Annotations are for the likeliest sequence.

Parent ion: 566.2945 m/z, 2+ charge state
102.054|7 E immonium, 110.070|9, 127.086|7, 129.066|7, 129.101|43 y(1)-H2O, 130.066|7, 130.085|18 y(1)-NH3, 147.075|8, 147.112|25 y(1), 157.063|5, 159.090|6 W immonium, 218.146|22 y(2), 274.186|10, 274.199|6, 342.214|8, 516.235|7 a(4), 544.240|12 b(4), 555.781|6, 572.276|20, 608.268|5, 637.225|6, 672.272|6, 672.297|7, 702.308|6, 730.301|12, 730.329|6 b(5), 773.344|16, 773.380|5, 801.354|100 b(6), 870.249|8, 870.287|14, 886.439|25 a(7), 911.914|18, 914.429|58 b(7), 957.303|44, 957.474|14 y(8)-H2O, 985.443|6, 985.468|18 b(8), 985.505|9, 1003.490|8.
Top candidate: REEEWALAK
Match probability: 99%
Error: +2.1 ppm | Intensity explained: 58% | Bond coverage: 5 of 8 | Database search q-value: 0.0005 | Order not shown by the fragments: R1-E4

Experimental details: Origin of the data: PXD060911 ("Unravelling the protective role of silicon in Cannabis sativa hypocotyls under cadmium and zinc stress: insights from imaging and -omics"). The sample is from Cannabis sativa. The study asks how cadmium and zinc stress affect bast fibre formation in young hemp hypocotyls, and whether silicon protects against them. Plants were grown as control, silicon alone, cadmium, cadmium plus silicon, zinc, and zinc plus silicon, with 4 biological replicates each. Hypocotyl cell wall proteins were extracted in fractions and analysed by proteomics alongside microscopy. Conditions of this sample: material: hypocotyl; treatment: cadmium + silicon. Digestion was done with trypsin. Fragment spectra were generated by CID and measured on TripleTOF 6600.